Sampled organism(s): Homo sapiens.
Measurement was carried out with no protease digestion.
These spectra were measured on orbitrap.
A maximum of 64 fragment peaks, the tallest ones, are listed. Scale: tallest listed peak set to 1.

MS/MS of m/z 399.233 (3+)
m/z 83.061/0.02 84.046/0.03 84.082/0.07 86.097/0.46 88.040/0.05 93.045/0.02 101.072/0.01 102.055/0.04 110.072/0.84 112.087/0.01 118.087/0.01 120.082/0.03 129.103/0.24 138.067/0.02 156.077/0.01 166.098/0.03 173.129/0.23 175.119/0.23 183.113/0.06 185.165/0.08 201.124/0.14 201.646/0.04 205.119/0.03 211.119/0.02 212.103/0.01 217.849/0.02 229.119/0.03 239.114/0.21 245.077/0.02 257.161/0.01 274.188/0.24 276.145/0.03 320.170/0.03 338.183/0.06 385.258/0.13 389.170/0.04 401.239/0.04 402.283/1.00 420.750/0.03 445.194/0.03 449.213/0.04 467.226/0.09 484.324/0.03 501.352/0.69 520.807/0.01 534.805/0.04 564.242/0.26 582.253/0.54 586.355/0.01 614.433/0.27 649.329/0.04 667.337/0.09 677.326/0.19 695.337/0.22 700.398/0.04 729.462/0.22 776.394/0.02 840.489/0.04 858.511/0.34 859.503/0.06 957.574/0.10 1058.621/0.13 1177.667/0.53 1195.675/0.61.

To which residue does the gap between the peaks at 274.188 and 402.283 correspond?
That is a gap of 128.095, so it matches lysine (K) (residue mass 128.095).

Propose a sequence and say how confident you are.
  HTVEDLVKVR (prob. 99%)

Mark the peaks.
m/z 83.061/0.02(unassigned) 84.046/0.03(imm(E-H2O)) 84.082/0.07(imm(K-NH3)) 86.097/0.46(imm(L/I)) 88.040/0.05(imm(D)) 93.045/0.02(unassigned) 101.072/0.01(unassigned) 102.055/0.04(imm(E)) 110.072/0.84(imm(H)) 112.087/0.01(imm(R-NH3)) 118.087/0.01(unassigned) 120.082/0.03(unassigned) 129.103/0.24(unassigned) 138.067/0.02(unassigned) 156.077/0.01(unassigned) 166.098/0.03(unassigned) 173.129/0.23(TV-CO internal) 175.119/0.23(y1) 183.113/0.06(TV-H2O internal) 185.165/0.08(unassigned) 201.124/0.14(TV internal) 201.646/0.04(y3^2) 205.119/0.03(unassigned) 211.119/0.02(a2) 212.103/0.01(unassigned) 217.849/0.02(unassigned) 229.119/0.03(VE internal) 239.114/0.21(b2) 245.077/0.02(ED internal) 257.161/0.01(y2-NH3) 274.188/0.24(y2) 276.145/0.03(unassigned) 320.170/0.03(b3-H2O) 338.183/0.06(b3) 385.258/0.13(y3-NH3) 389.170/0.04(unassigned) 401.239/0.04(unassigned) 402.283/1.00(y3) 420.750/0.03(y7-H2O^2) 445.194/0.03(TVED internal) 449.213/0.04(b4-H2O) 467.226/0.09(b4) 484.324/0.03(y4-NH3) 501.352/0.69(y4) 520.807/0.01(y9-H2O^2) 534.805/0.04(unassigned) 564.242/0.26(b5-H2O) 582.253/0.54(b5) 586.355/0.01(unassigned) 614.433/0.27(y5) 649.329/0.04(unassigned) 667.337/0.09(a6) 677.326/0.19(b6-H2O) 695.337/0.22(b6) 700.398/0.04(unassigned) 729.462/0.22(y6) 776.394/0.02(b7-H2O) 840.489/0.04(y7-H2O) 858.511/0.34(y7) 859.503/0.06(unassigned) 957.574/0.10(y8) 1058.621/0.13(y9) 1177.667/0.53(unassigned) 1195.675/0.61(parent).

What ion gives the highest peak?
m/z 402.283 corresponds to y3, i.e. the last 3 residues (KVR), charge 1+.